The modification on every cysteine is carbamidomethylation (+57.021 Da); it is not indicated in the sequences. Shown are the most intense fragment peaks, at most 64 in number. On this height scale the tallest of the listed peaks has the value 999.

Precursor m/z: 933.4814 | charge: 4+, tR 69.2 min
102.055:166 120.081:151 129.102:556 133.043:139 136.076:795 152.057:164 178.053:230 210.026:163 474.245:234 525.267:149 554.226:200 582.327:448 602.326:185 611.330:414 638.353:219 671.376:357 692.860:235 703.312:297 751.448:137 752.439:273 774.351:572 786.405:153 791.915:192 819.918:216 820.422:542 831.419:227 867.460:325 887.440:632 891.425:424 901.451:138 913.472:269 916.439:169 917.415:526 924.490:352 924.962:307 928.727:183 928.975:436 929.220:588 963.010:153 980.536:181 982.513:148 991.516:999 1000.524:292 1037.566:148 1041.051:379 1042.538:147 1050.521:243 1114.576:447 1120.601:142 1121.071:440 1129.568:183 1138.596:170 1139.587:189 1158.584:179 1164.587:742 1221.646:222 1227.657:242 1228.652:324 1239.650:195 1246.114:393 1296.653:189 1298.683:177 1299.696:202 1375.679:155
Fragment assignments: nothing assigned
Assignment: unidentified
Observed mass: 3729.896 Da

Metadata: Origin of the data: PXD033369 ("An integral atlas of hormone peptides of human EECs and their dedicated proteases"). The sample analysed here came from Homo sapiens. Conditions of this sample: genotype: CPE knockout. Digestion protease: trypsin. Data acquired on Orbitrap Exploris 480.